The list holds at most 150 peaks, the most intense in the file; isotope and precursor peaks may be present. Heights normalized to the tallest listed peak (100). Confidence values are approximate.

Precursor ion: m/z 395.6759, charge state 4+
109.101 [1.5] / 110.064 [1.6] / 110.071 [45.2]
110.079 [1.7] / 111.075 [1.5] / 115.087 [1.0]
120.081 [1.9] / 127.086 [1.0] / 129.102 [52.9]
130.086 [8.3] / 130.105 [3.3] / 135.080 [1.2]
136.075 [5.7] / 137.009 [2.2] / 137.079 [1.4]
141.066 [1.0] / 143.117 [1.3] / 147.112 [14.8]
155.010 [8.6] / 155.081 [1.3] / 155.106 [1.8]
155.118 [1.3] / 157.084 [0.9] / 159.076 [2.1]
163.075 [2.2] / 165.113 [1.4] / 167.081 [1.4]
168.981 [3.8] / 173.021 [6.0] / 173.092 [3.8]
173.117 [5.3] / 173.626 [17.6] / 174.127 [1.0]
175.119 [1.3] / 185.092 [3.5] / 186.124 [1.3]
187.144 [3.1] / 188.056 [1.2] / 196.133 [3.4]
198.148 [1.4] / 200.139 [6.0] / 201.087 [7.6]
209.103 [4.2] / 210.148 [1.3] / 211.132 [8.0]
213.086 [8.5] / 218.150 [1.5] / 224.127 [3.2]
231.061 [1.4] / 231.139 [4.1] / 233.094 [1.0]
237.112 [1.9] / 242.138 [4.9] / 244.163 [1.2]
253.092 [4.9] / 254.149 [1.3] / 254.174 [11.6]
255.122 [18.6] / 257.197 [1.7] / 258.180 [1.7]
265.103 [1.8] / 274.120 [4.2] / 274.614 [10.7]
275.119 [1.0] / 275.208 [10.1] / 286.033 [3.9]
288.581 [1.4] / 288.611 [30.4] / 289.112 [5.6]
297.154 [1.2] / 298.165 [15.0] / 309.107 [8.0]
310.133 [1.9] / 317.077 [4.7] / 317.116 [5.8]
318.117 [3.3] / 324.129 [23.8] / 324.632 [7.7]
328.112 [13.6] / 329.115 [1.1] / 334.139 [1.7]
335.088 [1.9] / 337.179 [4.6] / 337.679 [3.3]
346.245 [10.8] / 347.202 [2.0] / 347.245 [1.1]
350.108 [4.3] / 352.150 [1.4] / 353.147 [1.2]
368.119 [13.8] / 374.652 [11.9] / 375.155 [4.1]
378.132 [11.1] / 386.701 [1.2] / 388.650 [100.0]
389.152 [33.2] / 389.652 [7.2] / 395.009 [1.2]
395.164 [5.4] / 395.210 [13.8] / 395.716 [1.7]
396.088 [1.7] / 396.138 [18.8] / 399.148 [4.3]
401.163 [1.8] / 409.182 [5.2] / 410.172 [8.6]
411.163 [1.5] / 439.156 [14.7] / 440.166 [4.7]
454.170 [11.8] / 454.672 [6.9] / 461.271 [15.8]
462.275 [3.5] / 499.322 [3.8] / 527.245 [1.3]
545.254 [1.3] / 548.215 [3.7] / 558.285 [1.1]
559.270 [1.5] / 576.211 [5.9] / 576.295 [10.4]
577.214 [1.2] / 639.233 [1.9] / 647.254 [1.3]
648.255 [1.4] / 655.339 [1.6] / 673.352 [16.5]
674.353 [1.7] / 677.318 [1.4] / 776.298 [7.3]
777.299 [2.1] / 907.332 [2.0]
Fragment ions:
ion	m/z
y1+ +K	147.11
y2+ +K	275.21
y3+ +A	346.25
y3++	173.63
y4+ +D	461.27
y4++	231.14
y5+ +D	576.30
y6+ +P	673.35
y6++	337.18
b2+ +HD	253.09
b3+ +D	368.12
b4+ +A	439.16
b5+ +H	576.21
b5++	288.61
b6+ +A	647.25
b6++	324.13
b7+ +E	776.30
b7++	388.65
b8+ +M	907.33
b8++	454.17
y1-H2O+	129.10
y1-NH3+	130.09
y2-H2O+	257.20
y2-NH3+	258.18
y3-NH3++	165.11
y5-H2O+	558.29
y5-NH3+	559.27
y6-H2O+	655.34
b3-H2O+	350.11
a4+	411.16
internal AE-CO	173.09
internal PD-CO	185.09
internal AK	200.14
internal AE	201.09
internal AH	209.10
internal PD	213.09
internal DD	231.06
internal PDD	328.11
internal DAHA	395.16
internal PDDA	399.15
internal AHAE	409.18
internal PDDAK	527.25
H immonium	110.07
H immonium isotope	111.08
y1-H2O+ isotope	130.11
y3++ isotope	174.13
b5++ isotope	289.11
b6++ isotope	324.63
internal PDD isotope	329.12
y6++ isotope	337.68
y3+ isotope	347.25
b7++ isotope	389.15
b7++ 2nd isotope	389.65
b8++ isotope	454.67
y4+ isotope	462.28
b5+ isotope	577.21
y6+ isotope	674.35
b7+ isotope	777.30
Sequences that fit:
  HDDAHAEMPDDAKK [firm, 99%]
PTMs: none
Elemental formula: C64H98N20O25S
Monoisotopic mass: 1578.6733 Da
Precursor mass error: +0.8 ppm
Share of listed intensity explained: 67%
Cleavages seen: 12 of 13
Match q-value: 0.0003

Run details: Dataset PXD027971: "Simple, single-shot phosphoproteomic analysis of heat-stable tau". The study's record names Macaca mulatta and Rattus norvegicus. Recorded for this sample: material: dorsolateral prefrontal cortex; time: 19.5 years of age; age group: aged, low tau phosphorylation; extract: heat-stable fraction, TiO2 phosphopeptide enrichment. The peptides result from digestion with trypsin. Instrument for these spectra: Q Exactive.